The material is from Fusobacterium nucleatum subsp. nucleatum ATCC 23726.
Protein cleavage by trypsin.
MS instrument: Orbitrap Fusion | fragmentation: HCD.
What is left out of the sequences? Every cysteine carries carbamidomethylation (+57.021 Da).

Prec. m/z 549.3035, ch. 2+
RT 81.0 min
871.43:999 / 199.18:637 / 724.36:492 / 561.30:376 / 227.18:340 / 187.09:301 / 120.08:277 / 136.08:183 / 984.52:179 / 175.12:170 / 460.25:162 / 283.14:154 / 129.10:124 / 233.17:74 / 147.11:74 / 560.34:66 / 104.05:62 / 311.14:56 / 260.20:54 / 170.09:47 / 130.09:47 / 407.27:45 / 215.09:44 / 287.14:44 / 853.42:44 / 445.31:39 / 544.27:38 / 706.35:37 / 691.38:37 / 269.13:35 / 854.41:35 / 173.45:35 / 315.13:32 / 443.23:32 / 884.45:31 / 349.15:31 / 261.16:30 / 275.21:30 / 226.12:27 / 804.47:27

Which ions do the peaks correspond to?
- y1 +R, 175.12
- y4 +GVE, 460.25
- y5 +T, 561.30
- y6 +Y, 724.36
- y7 +F, 871.43
- y8 +L, 984.52
- b2 +IL, 227.18
- y2-NH3, 287.14
- y4-NH3, 443.23
- y5-NH3, 544.27
- y6-H2O, 706.35
- y7-H2O, 853.42
- y7-NH3, 854.41
- a2, 199.18
- internal LF-CO, 233.17
- internal LF, 261.16
- internal FY-CO, 283.14
- internal FY, 311.14
- Imm-F, 120.08
- Imm-Y, 136.08

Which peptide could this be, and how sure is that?
  ILFYTGVER (prob. 99%)

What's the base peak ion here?
m/z: 871.43 | Ion: y7 | Description: the last 7 residues (FYTGVER), charge 1+

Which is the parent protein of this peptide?
Elongation factor G (fusA, Q8R602), residues 30 to 38.

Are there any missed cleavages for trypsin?
No missed cleavages.

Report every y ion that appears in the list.
y1, y4, y5, y6, y7 and y8.